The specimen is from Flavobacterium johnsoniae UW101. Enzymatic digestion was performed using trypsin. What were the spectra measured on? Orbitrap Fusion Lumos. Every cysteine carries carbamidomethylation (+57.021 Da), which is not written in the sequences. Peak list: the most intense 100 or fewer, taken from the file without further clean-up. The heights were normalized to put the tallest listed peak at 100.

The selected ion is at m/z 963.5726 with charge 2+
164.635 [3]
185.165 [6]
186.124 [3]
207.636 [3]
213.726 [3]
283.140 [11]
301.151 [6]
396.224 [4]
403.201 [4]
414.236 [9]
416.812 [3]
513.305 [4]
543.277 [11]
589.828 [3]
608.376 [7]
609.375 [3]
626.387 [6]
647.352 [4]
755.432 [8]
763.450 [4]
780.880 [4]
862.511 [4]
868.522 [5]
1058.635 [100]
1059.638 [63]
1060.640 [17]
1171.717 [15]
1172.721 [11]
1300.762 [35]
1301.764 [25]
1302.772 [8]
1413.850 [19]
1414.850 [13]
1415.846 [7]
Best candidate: LVN[Deamidated]GKIEIPVVVNVLYR (prob. 0.80)
Labelled peaks: 763.450 [y6], 862.511 [y7], 1058.635 [y9], 1171.717 [y10], 1300.762 [y11], 1413.850 [y12], 513.305 [b5], 626.387 [b6], 755.432 [b7], 868.522 [b8], 647.352 [y5-NH3], 608.376 [b6-H2O], 185.165 [a2], 186.124 [internal-GK], 301.151 [internal-N[Deamidated]GK], 414.236 [internal-N[Deamidated]GKI], 609.375 [b6-H2O isotope], 1059.638 [y9 isotope], 1060.640 [y9 2nd isotope], 1172.721 [y10 isotope], 1301.764 [y11 isotope], 1302.772 [y11 2nd isotope], 1414.850 [y12 isotope], 1415.846 [y12 2nd isotope]